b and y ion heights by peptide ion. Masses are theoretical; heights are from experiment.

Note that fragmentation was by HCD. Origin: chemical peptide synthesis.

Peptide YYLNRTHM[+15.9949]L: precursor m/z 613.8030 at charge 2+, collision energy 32
[
279.137 = 36 "y2",
327.134 = 64 "b2",
394.198 = 5 "y6²⁺",
416.196 = 11 "y3",
440.218 = 4 "b3",
450.740 = 16 "y7²⁺",
474.738 = 64 "b7²⁺",
517.244 = 5 "y4",
532.271 = 31 "y8²⁺",
548.256 = 36 "b8²⁺",
673.345 = 9 "y5",
710.362 = 13 "b5",
787.388 = 55 "y6",
811.410 = 22 "b6",
900.472 = 100 "y7",
948.469 = 62 "b7",
1063.535 = 24 "y8"
]

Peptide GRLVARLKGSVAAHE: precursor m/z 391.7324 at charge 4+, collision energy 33
[
148.060 = 36 "y1",
214.100 = 4 "y4²⁺",
214.130 = 14 "b2",
249.163 = 2 "b5²⁺",
263.635 = 2 "y5²⁺",
285.119 = 100 "y2",
317.879 = 15 "b9³⁺",
327.214 = 42 "b3",
346.889 = 11 "b10³⁺",
356.156 = 42 "y3",
383.756 = 7 "b7²⁺",
426.282 = 8 "b4",
427.194 = 82 "y4",
447.803 = 31 "b8²⁺",
472.956 = 4 "b14³⁺",
476.314 = 21 "b9²⁺",
497.319 = 21 "b5",
519.830 = 29 "b10²⁺",
526.262 = 9 "y5",
569.364 = 8 "b11²⁺",
569.820 = 2 "y11²⁺",
604.883 = 22 "b12²⁺",
640.401 = 26 "b13²⁺",
670.315 = 2 "y7",
766.505 = 4 "b7"
]

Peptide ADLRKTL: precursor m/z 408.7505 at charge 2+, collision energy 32
[
132.102 = 42 "y1",
187.071 = 22 "b2",
233.150 = 22 "y2",
259.176 = 14 "y4²⁺",
292.679 = 2 "b5²⁺",
300.155 = 1 "b3",
315.719 = 100 "y5²⁺",
343.203 = 37 "b6²⁺",
361.245 = 8 "y3",
373.232 = 26 "y6²⁺",
456.257 = 12 "b4",
517.346 = 88 "y4",
584.352 = 44 "b5",
630.430 = 66 "y5",
685.399 = 12 "b6",
745.457 = 56 "y6"
]